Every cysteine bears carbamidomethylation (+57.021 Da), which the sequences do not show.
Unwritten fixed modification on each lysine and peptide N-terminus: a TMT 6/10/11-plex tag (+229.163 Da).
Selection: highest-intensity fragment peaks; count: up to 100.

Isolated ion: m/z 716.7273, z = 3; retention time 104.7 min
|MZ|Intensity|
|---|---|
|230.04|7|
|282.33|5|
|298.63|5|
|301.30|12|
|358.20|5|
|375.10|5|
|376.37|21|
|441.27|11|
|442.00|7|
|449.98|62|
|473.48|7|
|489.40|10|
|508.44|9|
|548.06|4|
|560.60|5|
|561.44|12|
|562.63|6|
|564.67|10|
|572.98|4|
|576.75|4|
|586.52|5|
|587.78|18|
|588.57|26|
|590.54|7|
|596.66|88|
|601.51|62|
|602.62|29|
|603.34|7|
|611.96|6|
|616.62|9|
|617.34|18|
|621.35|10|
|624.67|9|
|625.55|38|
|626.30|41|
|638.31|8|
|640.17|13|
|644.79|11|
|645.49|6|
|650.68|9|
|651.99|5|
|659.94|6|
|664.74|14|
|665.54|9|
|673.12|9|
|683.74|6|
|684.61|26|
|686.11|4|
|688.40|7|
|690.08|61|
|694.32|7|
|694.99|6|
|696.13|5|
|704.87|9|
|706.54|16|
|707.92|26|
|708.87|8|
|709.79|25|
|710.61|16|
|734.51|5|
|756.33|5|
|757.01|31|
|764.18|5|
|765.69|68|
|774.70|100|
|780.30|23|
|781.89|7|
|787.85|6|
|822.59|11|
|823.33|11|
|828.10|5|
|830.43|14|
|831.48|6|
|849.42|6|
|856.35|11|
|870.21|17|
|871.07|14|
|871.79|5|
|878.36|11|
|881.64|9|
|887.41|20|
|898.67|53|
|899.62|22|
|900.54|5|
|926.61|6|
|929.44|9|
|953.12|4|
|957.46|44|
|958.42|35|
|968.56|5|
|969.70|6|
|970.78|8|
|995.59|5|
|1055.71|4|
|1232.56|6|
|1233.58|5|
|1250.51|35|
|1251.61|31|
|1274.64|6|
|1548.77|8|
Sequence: YAGEGYSPPVPSLPQK
Confidence: 0.99
Alternatives: n/a
Monoisotopic mass: 2147.1669 Da
Explained intensity: 42%
Cleavages seen: 7 of 15
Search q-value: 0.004
Protein's organism: Sparus aurata
Neutral mass: 2147.160 Da
Peak identities:
* 376.37 = y1
* 601.51 = y3
* 301.30 = y3^2
* 898.67 = y6
* 449.98 = y6^2
* 548.06 = y8^2
* 596.66 = y9^2
* 640.17 = y10^2
* 957.46 = b7
* 626.30 = b10^2
* 774.70 = b13^2
* 823.33 = b14^2
* 887.41 = b15^2
* 881.64 = y6-NH3
* 765.69 = b13-H2O^2
* 878.36 = y15^2 or b15-H2O^2
* 602.62 = y3 isotope
* 899.62 = y6 isotope

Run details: Sample from Sparus aurata. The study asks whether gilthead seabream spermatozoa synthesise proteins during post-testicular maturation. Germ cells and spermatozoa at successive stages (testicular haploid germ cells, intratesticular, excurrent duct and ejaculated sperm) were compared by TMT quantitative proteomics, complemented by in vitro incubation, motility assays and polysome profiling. Protease: trypsin. MS/MS fragmentation: CID. Fragment m/z values are accurate only to about 0.5.